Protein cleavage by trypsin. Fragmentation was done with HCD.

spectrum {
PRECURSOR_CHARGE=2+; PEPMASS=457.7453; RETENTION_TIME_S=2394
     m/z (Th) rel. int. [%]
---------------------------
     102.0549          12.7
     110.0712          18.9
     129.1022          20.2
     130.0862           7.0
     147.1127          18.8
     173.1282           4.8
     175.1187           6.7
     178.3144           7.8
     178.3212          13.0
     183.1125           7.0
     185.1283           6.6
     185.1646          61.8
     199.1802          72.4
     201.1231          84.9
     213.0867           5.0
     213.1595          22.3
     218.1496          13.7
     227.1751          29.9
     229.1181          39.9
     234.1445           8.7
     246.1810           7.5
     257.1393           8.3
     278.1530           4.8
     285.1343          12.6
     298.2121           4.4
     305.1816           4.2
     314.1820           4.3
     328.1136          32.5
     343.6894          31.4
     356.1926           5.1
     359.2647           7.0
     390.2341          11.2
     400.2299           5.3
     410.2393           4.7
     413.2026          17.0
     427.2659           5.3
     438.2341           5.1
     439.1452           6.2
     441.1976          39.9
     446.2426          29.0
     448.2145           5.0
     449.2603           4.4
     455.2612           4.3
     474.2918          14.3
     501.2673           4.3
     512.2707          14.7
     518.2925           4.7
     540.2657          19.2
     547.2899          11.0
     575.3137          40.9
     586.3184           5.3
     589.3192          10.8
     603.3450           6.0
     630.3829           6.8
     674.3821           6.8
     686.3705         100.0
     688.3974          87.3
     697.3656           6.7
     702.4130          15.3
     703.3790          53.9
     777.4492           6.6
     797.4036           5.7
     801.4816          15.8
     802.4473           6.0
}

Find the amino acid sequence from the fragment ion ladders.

In neutral form, the 2+ precursor at m/z 457.7453 has a mass of 913.476 Da.

Reading the y ions from the C-terminus, with water plus a proton (19.018) as the start:
y1 147.1127: +128.0949 = K
y2 246.1810: +99.0683 = V
y3 359.2647: +113.0837 = L/I
y4 474.2918: +115.0271 = D
y5 589.3192: +115.0274 = D
y6 686.3705: +97.0513 = P
Last y ion to whole peptide (MH+): 228.11 = a mass that would fit D + L/I, or E + V, or M + P

b-ion series, N-terminus onward, starting at 1.007 (a proton):
b2 229.1181: +228.1108 = a mass that would fit D + L/I, or E + V, or M + P
b4 441.1976: +212.0795 = a mass that would fit D + P

That gives <228.1108>PDDLVK; these steps do not settle the rest. Mass does not tell L from I, so L stands for either.

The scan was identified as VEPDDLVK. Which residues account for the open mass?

VE weighs 228.111, for the gap of 228.1108.
Peptide mass: 913.476 Da (calculated).

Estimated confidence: 0.99
Explained peaks: y1+ = 147.11; y2+ = 246.18; y3+ = 359.26; y4+ = 474.29; y5+ = 589.32; y6+ = 686.37; y6++ = 343.69; b2+ = 229.12; b4+ = 441.20; y1-H2O+ = 129.10; y1-NH3+ = 130.09; y7-H2O+ = 797.40; a2+ = 201.12; a4+ = 413.20; internal-PDD = 328.11; internal-PDDLV = 540.27; imm E = 102.05